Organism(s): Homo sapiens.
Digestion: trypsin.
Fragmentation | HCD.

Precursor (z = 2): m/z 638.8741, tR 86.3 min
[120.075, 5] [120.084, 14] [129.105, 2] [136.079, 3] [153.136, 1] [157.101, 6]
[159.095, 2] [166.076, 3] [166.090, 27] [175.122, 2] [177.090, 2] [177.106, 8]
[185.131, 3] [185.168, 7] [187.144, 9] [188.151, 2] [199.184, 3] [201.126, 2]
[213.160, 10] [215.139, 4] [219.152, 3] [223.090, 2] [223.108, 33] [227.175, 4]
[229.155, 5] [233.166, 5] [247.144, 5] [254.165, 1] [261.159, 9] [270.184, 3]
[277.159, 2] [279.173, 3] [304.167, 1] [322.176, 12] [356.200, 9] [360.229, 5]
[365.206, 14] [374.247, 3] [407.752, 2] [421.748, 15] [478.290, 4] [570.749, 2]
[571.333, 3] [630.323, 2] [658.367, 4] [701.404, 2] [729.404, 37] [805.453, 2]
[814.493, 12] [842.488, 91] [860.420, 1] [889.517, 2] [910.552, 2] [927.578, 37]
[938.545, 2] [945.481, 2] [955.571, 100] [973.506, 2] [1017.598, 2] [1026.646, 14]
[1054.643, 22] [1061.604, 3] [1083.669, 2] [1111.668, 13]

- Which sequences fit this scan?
  #1 RPFGISALIVGF (prob. 99%)

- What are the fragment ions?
  y2 (223.108), y3 (322.176), b5 (571.333), b6 (658.367), b7 (729.404), b7++ (365.206), b8 (842.488), b8++ (421.748), b9 (955.571), b9++ (478.290), b10 (1054.643), b11 (1111.668), y3-H2O (304.167), b7-H2O++ (356.200), b9-NH3 (938.545), a7 (701.404), a8 (814.493), a9 (927.578), a10 (1026.646), a11 (1083.669), internal-VG-CO (129.105), internal-VG (157.101), internal-AL (185.131), internal-IV-CO (185.168), internal-LI-CO (199.184), internal-IS (201.126), internal-IV (213.160), internal-LI (227.175), internal-IVG (270.184)